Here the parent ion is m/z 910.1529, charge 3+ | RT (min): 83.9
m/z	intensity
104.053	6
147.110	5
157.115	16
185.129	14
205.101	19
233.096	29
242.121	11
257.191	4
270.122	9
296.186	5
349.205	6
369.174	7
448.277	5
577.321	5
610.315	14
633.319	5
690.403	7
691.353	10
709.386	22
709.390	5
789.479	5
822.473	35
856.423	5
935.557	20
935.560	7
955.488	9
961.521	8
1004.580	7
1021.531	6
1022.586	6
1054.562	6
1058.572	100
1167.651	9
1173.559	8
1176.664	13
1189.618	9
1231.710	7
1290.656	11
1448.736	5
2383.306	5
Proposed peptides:
  TMLPPTSQVVLLSATMPGDVLEVTTK | 99%
PTMs: none; Molecular formula: C120H206N28O39S2; Calculated mass: 2727.4438 Da; Bond coverage: 17 of 25; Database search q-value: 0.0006; Precursor neutral mass: 2727.437 Da; Stretches of unproven order: T1-M2, P4-Q8, S13-A14, G18-D19
Peak annotations:
m/z 1058.572: y10
m/z 233.096: b2
m/z 205.101: a2
m/z 1290.656: y12
m/z 1167.651: b11
m/z 955.488: b9
m/z 1189.618: y11
m/z 961.521: y9
m/z 690.403: y6
m/z 369.174: internal-PGDV
m/z 104.053: imm M
m/z 1054.562: b10
m/z 349.205: y3
m/z 577.321: y5
m/z 448.277: y4
m/z 789.479: y7
m/z 147.110: y1
m/z 1448.736: y14
m/z 856.423: b8
m/z 2383.306: y23

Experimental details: Digestion protease: trypsin.